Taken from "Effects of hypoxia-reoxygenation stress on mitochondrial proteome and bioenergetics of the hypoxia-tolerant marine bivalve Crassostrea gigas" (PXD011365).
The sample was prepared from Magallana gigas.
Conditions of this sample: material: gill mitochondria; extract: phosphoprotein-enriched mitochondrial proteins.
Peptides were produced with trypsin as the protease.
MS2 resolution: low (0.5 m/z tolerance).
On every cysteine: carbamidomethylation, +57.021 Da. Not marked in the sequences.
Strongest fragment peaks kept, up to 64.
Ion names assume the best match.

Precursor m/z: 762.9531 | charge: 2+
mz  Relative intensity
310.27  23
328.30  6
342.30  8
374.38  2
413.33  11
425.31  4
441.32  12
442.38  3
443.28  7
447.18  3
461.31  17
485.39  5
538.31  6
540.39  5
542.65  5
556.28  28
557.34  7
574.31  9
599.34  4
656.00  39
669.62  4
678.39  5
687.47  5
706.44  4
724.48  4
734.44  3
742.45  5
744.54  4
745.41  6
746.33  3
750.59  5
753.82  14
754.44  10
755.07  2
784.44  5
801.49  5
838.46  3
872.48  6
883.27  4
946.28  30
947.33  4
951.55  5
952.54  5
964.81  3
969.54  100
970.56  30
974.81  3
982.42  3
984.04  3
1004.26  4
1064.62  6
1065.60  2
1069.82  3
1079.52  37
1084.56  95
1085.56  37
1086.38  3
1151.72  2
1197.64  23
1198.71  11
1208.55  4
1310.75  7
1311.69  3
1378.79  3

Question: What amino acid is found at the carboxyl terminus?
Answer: Lysine, symbol K.

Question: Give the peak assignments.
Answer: 461.31 [y4], 574.31 [y5], 687.47 [y6], 801.49 [y7], 872.48 [y8], 969.54 [y9], 485.39 [y9++], 1084.56 [y10], 1197.64 [y11], 599.34 [y11++], 1310.75 [y12], 656.00 [y12++], 328.30 [b3], 441.32 [b4], 556.28 [b5], 724.48 [b7], 838.46 [b8], 1064.62 [b10], 1151.72 [b11], 1378.79 [b13], 443.28 [y4-H2O], 784.44 [y7-NH3], 952.54 [y9-NH3], 310.27 [b3-H2O], 538.31 [b5-H2O], 413.33 [a4], 753.82 [precursor-H2O++], 442.38 [b4 isotope], 970.56 [y9 isotope], 1065.60 [b10 isotope], 1085.56 [y10 isotope], 1198.71 [y11 isotope], 1311.69 [y12 isotope]

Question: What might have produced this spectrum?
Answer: LTLIDPANLLSNLK
Confidence: high, 99%